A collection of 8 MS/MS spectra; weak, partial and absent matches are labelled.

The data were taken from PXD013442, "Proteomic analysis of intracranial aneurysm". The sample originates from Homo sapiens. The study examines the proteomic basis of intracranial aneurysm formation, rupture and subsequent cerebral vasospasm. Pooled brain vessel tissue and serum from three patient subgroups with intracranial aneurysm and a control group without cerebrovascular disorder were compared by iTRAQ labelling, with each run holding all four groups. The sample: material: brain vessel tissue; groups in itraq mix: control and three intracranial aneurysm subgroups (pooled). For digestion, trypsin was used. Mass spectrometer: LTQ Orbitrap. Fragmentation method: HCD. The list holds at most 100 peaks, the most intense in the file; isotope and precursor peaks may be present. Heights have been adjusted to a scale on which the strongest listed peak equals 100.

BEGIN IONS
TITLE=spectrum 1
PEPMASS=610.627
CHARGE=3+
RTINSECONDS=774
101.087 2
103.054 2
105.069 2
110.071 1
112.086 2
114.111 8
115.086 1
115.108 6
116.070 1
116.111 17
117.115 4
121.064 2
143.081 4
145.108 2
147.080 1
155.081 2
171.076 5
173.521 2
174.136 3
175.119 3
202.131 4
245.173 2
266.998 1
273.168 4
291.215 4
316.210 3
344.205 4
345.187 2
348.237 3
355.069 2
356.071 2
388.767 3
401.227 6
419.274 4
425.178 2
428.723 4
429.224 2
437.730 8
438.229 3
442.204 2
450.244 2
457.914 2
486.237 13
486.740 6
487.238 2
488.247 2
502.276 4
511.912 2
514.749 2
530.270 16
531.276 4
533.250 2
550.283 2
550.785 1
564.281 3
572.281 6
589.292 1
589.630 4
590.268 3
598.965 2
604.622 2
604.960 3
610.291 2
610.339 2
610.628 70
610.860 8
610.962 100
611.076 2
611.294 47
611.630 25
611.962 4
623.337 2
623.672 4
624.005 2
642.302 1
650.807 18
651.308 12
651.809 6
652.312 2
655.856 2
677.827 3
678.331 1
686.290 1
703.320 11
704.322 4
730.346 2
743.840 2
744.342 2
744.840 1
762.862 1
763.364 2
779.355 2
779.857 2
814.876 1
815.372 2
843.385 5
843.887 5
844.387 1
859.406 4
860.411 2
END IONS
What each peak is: imm(R-NH3) (112.086); tag reporter (114.111); internal AA-CO (115.086); tag reporter (115.108); tag reporter (116.111); tag reporter (117.115); internal AA (143.081); cleaved tag (145.108); internal P[+15.9949]G (171.076); a1 (174.136); y1 (175.119); b1 (202.131); a2 (245.173); b2 (273.168); a3 (316.210); b3 (344.205); b4 (401.227); b8^2+ (428.723); b8^2+ iso1 (429.224); internal P[+15.9949]GRD (442.204); b9^2+ (486.237); b9^2+ iso1 (486.740); b9^2+ iso2 (487.238); a5 (502.276); b10^2+ (514.749); b5 (530.270); b5 iso1 (531.276); y5 (533.250); b11^2+ (564.281); y6 (590.268); precursor-H2O^3+ (604.622); precursor-H2O^3+ iso1 (604.960); precursor^3+ (610.628); precursor^3+ iso1 (610.962); precursor^3+ iso2 (611.294); precursor^3+ iso3 (611.630); y13^2+ (650.807); y13^2+ iso1 (651.308); y13^2+ iso2 (651.809); y13^2+ iso3 (652.312); b14^2+ (677.827); b14^2+ iso1 (678.331); y7-NH3 (686.290); y7 (703.320); y7 iso1 (704.322); y15^2+ (743.840); y15^2+ iso1 (744.342); y15^2+ iso2 (744.840); b16^2+ (762.862); b16^2+ iso1 (763.364); y16^2+ (779.355); y16^2+ iso1 (779.857); y17^2+ (814.876); y17^2+ iso1 (815.372); y9 (859.406); y9 iso1 (860.411)
Assignment: [+144.1021]-GAAGEP[+15.9949]GRDGVP[+15.9949]GGP[+15.9949]GMR (70%); none of these (30%)

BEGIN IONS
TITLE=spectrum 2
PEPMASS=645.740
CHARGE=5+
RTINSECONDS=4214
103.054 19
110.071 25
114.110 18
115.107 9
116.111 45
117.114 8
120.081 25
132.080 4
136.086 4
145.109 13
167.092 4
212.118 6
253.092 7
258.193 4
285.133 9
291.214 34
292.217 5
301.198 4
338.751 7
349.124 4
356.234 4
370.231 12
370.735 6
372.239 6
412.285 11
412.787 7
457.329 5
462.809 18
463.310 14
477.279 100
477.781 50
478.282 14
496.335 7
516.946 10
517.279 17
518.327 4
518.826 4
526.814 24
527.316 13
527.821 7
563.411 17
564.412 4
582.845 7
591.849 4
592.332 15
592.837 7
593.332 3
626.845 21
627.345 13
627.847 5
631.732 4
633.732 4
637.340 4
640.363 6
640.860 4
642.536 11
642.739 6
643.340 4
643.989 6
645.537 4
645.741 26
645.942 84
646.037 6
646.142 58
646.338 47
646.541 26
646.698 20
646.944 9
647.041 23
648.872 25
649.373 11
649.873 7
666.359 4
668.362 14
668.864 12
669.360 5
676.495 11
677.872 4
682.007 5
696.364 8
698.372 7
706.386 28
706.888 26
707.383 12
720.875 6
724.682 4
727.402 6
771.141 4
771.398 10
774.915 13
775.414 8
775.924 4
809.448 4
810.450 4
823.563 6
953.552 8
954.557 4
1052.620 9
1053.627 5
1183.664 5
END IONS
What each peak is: imm(H) (110.071); tag reporter (114.110); tag reporter (115.107); tag reporter (116.111); tag reporter (117.114); imm(F) (120.081); cleaved tag (145.109); internal HD (253.092); b1 (258.193); internal FH (285.133); y1 (291.214); y1 iso1 (292.217); y3^2+ (338.751); b5^2+ (370.231); b5^2+ iso1 (370.735); y4^2+ (412.285); y4^2+ iso1 (412.787); y5^2+ (462.809); y5^2+ iso1 (463.310); b7^2+ (477.279); b7^2+ iso1 (477.781); b7^2+ iso2 (478.282); b3-NH3 (496.335); y10^3+ (516.946); y10^3+ iso1 (517.279); y6-H2O^2+ (518.327); y6-H2O^2+ iso1 (518.826); b8^2+ (526.814); b8^2+ iso1 (527.316); b8^2+ iso2 (527.821); y2 (563.411); y2 iso1 (564.412); y7-H2O^2+ (582.845); y7^2+ (591.849); b9^2+ (592.332); b9^2+ iso1 (592.837); y8-NH3^2+ (640.363); y8-NH3^2+ iso1 (640.860); precursor^5+ (645.741); precursor^5+ iso1 (645.942); precursor^5+ iso2 (646.142); precursor^5+ iso3 (646.338); y8^2+ (648.872); y8^2+ iso1 (649.373); y8^2+ iso2 (649.873); y3 (676.495); y9^2+ (706.386); y9^2+ iso1 (706.888); b11-H2O^2+ (720.875); b17^3+ (724.682); y10^2+ (774.915); y10^2+ iso1 (775.414); y4 (823.563); b7 (953.552); b7 iso1 (954.557); b8 (1052.620); b8 iso1 (1053.627); b9 (1183.664)
Assignment: [+144.1021]-LVRPEVDVMC[+71.0371]TAFHDNEETFLK[+144.1021]K[+144.1021] (70%); none of these (30%)

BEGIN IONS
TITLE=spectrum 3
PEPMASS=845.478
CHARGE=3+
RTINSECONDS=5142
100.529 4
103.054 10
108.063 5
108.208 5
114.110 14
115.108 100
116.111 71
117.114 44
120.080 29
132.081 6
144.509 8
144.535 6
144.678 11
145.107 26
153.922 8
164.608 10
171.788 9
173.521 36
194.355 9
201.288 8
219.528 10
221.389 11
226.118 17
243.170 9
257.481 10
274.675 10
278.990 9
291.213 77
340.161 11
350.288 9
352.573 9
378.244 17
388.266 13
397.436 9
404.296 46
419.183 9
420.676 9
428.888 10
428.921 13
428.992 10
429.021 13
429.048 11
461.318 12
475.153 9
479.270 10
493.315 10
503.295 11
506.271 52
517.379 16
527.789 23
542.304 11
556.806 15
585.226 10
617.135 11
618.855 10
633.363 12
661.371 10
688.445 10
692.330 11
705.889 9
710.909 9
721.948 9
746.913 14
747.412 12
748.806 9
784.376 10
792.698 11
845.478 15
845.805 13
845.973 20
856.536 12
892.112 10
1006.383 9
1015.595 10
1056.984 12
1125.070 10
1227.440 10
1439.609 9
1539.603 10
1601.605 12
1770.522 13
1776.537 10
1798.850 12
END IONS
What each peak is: tag reporter (114.110); tag reporter (115.108); tag reporter (116.111); tag reporter (117.114); imm(F) (120.080); cleaved tag (145.107); y1 (291.213); internal PQN (340.161); y2 (404.296); b3 (506.271); y3 (517.379); b8^2+ (661.371); b4 (692.330); b9^2+ (710.909); precursor^3+ (845.478); precursor^3+ iso1 (845.805); y6 (856.536)
Assignment: [+144.1021]-VFDE[+57.0215]FK[+144.1021]PLVEEPQNLIK[+144.1021] (60%); [+144.1021]-VFDEFK[+144.1021]PLVEE[+57.0215]PQNLIK[+144.1021] (10%); none of these (30%)
Too few site-determining ions to place the modification firmly.

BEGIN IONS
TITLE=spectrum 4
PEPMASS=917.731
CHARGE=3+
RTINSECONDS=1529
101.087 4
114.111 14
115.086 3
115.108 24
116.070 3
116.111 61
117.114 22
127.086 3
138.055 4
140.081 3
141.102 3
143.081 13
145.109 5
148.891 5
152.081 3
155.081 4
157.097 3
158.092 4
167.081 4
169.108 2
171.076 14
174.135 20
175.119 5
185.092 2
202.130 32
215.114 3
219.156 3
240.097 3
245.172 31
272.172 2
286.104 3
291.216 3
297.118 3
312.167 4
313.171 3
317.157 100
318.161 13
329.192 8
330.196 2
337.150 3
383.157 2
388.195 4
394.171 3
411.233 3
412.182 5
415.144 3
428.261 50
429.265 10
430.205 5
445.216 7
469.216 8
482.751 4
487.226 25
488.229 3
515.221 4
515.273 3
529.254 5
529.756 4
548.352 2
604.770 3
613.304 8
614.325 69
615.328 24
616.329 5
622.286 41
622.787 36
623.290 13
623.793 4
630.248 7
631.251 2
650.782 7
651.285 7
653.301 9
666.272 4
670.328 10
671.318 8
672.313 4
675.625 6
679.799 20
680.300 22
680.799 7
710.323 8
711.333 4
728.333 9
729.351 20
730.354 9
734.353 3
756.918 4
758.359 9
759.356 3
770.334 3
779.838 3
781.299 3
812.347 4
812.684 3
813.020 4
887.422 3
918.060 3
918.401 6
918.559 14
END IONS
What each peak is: tag reporter (114.111); tag reporter (115.108); tag reporter (116.111); tag reporter (117.114); internal GP-CO (127.086); internal P[+15.9949]G-CO (143.081); cleaved tag (145.109); internal GP (155.081); internal VG (157.097); y1-NH3 (158.092); internal PS-H2O (167.081); internal P[+15.9949]G (171.076); a1 (174.135); y1 (175.119); internal PS (185.092); b1 (202.130); y2 (272.172); internal DP[+15.9949]G (286.104); y3-NH3 (312.167); b2 (317.157); b2 iso1 (318.161); y3 (329.192); y3 iso1 (330.196); internal DP[+15.9949]GP (383.157); y4-NH3 (411.233); internal P[+15.9949]GPSG (412.182); y4 (428.261); y4 iso1 (429.265); b3 (430.205); b4-H2O (469.216); b4 (487.226); b4 iso1 (488.229); y10^2+ (529.254); y10^2+ iso1 (529.756); y6 (614.325); y6 iso1 (615.328); y6 iso2 (616.329); y12^2+ (622.286); y12^2+ iso1 (622.787); y12^2+ iso2 (623.290); y12^2+ iso3 (623.793); b6-H2O (653.301); y13^2+ (679.799); y13^2+ iso1 (680.300); y13^2+ iso2 (680.799); b7-H2O (710.323); b7 (728.333); y7 (729.351); y7 iso1 (730.354); y25^3+ (812.347); y25^3+ iso1 (812.684); y25^3+ iso2 (813.020)
Assignment: [+144.1021]-GDP[+15.9949]GPSGP[+15.9949]P[+15.9949]GPP[+15.9949]GDDGERGDDGEVGPR (35%); [+144.1021]-GDP[+15.9949]GPSGPP[+15.9949]GP[+15.9949]P[+15.9949]GDDGERGDDGEVGPR (35%); none of these (30%)
Too few site-determining ions to place the modification firmly.

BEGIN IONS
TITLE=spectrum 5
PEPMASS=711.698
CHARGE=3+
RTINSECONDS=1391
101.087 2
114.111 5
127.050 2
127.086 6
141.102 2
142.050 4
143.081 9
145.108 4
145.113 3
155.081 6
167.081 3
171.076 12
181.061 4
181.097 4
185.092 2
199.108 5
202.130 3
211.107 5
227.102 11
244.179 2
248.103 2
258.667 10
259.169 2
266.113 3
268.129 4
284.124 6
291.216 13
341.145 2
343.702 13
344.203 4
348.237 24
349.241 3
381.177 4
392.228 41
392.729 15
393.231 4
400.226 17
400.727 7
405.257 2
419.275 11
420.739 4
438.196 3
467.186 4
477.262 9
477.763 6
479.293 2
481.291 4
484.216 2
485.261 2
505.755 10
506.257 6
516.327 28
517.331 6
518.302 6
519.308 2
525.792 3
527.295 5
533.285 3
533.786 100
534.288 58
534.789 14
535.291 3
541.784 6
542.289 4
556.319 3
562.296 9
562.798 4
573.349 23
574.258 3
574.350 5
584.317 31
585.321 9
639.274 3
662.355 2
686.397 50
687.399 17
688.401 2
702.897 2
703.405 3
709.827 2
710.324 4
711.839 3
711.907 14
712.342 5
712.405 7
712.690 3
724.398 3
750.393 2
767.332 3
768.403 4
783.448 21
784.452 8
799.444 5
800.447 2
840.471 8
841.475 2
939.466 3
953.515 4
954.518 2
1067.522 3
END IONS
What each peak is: tag reporter (114.111); internal GP-CO (127.086); internal GP[+15.9949]-CO (143.081); internal GP (155.081); internal PS-H2O (167.081); internal GP[+15.9949] (171.076); internal PS (185.092); internal P[+15.9949]P[+15.9949]-CO (199.108); internal PP[+15.9949] (211.107); internal P[+15.9949]P[+15.9949] (227.102); b1 (244.179); y4^2+ (258.667); y4^2+ iso1 (259.169); internal P[+15.9949]GP (268.129); internal GP[+15.9949]P[+15.9949] (284.124); y1 (291.216); internal GP[+15.9949]P[+15.9949]G (341.145); y6^2+ (343.702); y6^2+ iso1 (344.203); y2 (348.237); y2 iso1 (349.241); internal P[+15.9949]P[+15.9949]GP (381.177); y7^2+ (392.228); y7^2+ iso1 (392.729); y7^2+ iso2 (393.231); y3 (419.275); y8^2+ (420.739); internal P[+15.9949]GPP[+15.9949]G (438.196); y9^2+ (477.262); y9^2+ iso1 (477.763); internal PSGNAG (484.216); y4 (516.327); y4 iso1 (517.331); b4 (527.295); y10^2+ (533.786); y10^2+ iso1 (534.288); y10^2+ iso2 (534.789); y10^2+ iso3 (535.291); y5-NH3 (556.319); y11^2+ (562.296); y11^2+ iso1 (562.798); y5 (573.349); y5 iso1 (574.350); b5 (584.317); b5 iso1 (585.321); y6 (686.397); y6 iso1 (687.399); y6 iso2 (688.401); b7-H2O (750.393); b7 (768.403); y7 (783.448); y7 iso1 (784.452); y8 (840.471); y8 iso1 (841.475); b9 (939.466); y9 (953.515); y9 iso1 (954.518); b11 (1067.522)
Assignment: [+144.1021]-VGP[+15.9949]P[+15.9949]GPSGNAGP[+15.9949]P[+15.9949]GPP[+15.9949]GPAGK[+144.1021] (90%)
Species: Homo sapiens

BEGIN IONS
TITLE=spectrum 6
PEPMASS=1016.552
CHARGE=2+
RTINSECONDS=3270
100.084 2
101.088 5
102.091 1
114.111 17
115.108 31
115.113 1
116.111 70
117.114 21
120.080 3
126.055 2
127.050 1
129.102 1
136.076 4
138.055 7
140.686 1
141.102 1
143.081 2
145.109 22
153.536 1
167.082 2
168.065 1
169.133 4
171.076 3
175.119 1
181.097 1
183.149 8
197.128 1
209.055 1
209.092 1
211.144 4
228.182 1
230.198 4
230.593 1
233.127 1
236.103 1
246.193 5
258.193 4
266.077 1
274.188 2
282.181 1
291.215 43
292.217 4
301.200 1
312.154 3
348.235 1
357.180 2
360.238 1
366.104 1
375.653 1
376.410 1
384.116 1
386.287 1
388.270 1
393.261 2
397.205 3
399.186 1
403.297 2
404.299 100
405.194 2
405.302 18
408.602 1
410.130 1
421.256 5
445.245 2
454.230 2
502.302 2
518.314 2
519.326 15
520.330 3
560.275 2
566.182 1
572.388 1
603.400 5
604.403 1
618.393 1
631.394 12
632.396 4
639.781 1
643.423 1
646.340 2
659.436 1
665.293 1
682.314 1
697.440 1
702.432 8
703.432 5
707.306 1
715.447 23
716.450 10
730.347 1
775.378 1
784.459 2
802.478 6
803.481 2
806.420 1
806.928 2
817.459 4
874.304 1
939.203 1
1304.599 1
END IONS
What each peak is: tag reporter (114.111); tag reporter (115.108); tag reporter (115.113); tag reporter (116.111); tag reporter (117.114); imm(Y) (136.076); cleaved tag (145.109); internal PV-CO (169.133); internal PI-CO (183.149); internal PV (197.128); internal PI (211.144); a1 (230.198); b1 (258.193); y1-NH3 (274.188); internal PIA (282.181); y1 (291.215); y1 iso1 (292.217); internal PVD (312.154); y2-H2O (386.287); a2 (393.261); internal PIAN[+0.9840] (397.205); internal SPVD (399.186); y2 (404.299); y2 iso1 (405.302); b2 (421.256); internal YPIA (445.245); internal PIAN[+0.9840]G (454.230); y3-NH3 (502.302); b3 (518.314); y3 (519.326); y3 iso1 (520.330); a4 (603.400); a4 iso1 (604.403); y4 (618.393); b4 (631.394); b4 iso1 (632.396); y5-H2O (697.440); b5 (702.432); b5 iso1 (703.432); y5 (715.447); y5 iso1 (716.450); y6 (802.478); y6 iso1 (803.481); y14^2+ (806.420); b6 (817.459)
Assignment: [+144.1021]-LYPIAN[+0.9840]GNNQSPVDIK[+144.1021] (90%)
Species: Homo sapiens

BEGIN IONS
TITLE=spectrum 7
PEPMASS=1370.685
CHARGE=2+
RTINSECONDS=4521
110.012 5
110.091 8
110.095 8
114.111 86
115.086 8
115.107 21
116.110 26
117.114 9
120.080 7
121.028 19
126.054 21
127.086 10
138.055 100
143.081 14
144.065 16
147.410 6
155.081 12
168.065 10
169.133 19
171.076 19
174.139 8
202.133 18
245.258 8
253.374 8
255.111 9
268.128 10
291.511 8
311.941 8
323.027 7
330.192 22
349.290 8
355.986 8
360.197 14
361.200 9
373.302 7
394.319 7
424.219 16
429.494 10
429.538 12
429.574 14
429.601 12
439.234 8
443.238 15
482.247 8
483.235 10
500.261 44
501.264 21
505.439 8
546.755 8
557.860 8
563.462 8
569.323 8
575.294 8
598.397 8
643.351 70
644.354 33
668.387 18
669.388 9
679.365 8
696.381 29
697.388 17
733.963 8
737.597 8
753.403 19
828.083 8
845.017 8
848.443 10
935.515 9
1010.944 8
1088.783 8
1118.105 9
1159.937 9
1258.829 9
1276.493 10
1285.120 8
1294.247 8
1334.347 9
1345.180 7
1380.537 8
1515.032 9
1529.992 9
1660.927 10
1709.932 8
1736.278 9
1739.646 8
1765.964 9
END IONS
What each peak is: tag reporter (114.111); tag reporter (115.107); tag reporter (116.110); tag reporter (117.114); imm(F) (120.080); a1 (174.139); b1 (202.133); internal P[+15.9949]GP (268.128); b2 (330.192); y3 (360.197); internal P[+15.9949]GPVG (424.219); b3 (443.238); b4-H2O (482.247); b4-NH3 (483.235); b4 (500.261); b4 iso1 (501.264); y6 (643.351); y6 iso1 (644.354); a6 (668.387); a6 iso1 (669.388); b6-NH3 (679.365); b6 (696.381); b6 iso1 (697.388); b7 (753.403); b8-H2O (848.443)
Assignment: [+144.1021]-GQP[+15.9949]GPVGP[+15.9949]QGYNGPP[+15.9949]GLQGFP[+15.9949]GLQGR (25%); [+144.1021]-GQP[+15.9949]GPVGPQGYNGP[+15.9949]P[+15.9949]GLQGFP[+15.9949]GLQGR (15%); none of these (60%)
Too few site-determining ions to place the modification firmly.

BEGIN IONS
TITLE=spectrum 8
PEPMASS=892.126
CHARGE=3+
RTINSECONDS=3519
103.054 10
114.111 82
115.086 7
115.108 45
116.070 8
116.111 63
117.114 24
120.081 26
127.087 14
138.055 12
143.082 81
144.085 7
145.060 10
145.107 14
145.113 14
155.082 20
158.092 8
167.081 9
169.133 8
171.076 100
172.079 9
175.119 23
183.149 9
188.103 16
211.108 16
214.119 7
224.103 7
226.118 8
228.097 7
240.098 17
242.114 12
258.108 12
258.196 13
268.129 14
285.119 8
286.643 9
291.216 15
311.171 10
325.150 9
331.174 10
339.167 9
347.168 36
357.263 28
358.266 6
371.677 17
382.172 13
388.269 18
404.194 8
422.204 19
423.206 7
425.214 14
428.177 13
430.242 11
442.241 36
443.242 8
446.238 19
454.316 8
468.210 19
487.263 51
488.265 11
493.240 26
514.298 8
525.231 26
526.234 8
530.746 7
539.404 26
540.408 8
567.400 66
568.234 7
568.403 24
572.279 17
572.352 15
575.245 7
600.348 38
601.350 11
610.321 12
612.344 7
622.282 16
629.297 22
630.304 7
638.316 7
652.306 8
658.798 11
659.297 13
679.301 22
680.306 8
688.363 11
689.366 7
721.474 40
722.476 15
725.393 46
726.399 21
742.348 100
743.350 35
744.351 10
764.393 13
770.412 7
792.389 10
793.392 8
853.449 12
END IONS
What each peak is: tag reporter (114.111); tag reporter (115.108); tag reporter (116.111); tag reporter (117.114); imm(F) (120.081); y1-NH3 (158.092); y1 (175.119); internal GAE-H2O (240.098); internal P[+15.9949]GA (242.114); internal GAE (258.108); b1 (258.196); internal GPP[+15.9949] (268.129); y5^2+ (286.643); internal GPP[+15.9949]G (325.150); internal PP[+15.9949]GA (339.167); y3 (347.168); b2 (357.263); b2 iso1 (358.266); y7^2+ (371.677); internal PGPP[+15.9949]G (422.204); internal PGPP[+15.9949]G iso1 (423.206); internal P[+15.9949]GAEG (428.177); b3 (454.316); internal PP[+15.9949]GAE (468.210); internal PGPP[+15.9949]GA (493.240); internal PP[+15.9949]GAEG (525.231); internal PP[+15.9949]GAEG iso1 (526.234); a4 (539.404); a4 iso1 (540.408); b4 (567.400); internal P[+15.9949]GPQGD (568.234); b4 iso1 (568.403); y5 (572.279); internal P[+15.9949]GSP[+15.9949]GF (575.245); y6 (629.297); y6 iso1 (630.304); y13^2+ (658.798); y13^2+ iso1 (659.297); b6 (721.474); b6 iso1 (722.476); y7 (742.348); y7 iso1 (743.350); y7 iso2 (744.351)
Assignment: [+144.1021]-IVPLPGPP[+15.9949]GAEGLP[+15.9949]GSP[+15.9949]GFP[+15.9949]GPQGDR (70%); none of these (30%)